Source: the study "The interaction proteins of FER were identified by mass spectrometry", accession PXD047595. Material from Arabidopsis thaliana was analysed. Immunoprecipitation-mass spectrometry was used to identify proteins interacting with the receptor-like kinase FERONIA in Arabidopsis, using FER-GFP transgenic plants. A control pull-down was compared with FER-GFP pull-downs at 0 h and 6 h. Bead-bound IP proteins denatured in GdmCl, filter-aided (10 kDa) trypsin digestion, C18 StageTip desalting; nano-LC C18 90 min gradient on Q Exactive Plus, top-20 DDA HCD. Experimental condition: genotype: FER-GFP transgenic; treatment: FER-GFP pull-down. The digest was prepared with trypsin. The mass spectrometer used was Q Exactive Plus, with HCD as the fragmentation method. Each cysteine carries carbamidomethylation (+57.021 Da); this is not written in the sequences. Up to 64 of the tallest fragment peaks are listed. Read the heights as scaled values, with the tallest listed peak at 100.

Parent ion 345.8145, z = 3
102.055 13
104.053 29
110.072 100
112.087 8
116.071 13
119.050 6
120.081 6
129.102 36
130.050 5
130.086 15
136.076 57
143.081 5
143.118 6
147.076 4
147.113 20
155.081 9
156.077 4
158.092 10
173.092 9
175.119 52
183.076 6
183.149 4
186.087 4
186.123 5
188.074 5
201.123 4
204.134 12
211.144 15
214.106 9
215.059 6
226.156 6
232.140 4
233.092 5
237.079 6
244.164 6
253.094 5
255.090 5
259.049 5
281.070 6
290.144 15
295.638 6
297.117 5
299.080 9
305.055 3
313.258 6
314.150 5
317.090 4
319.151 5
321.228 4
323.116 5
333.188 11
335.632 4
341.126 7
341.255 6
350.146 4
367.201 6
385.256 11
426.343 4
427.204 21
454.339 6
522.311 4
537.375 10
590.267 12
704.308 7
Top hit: MEANYHDR, probability 0.99
PTMs: none
Formula: C42H62N14O15S
Mass error: -2.2 ppm
Explained intensity: 50%
Residues the ladder does not order: M1-A3
Assignments:
175.119: y1
290.144: y2
427.204: y3
214.106: y3++
590.267: y4
295.638: y4++
704.308: y5
158.092: y1-NH3
233.092: a2
186.087: internal-AN
253.094: internal-HD
102.055: imm E
104.053: imm M
110.072: imm H
112.087: imm R-NH3
136.076: imm Y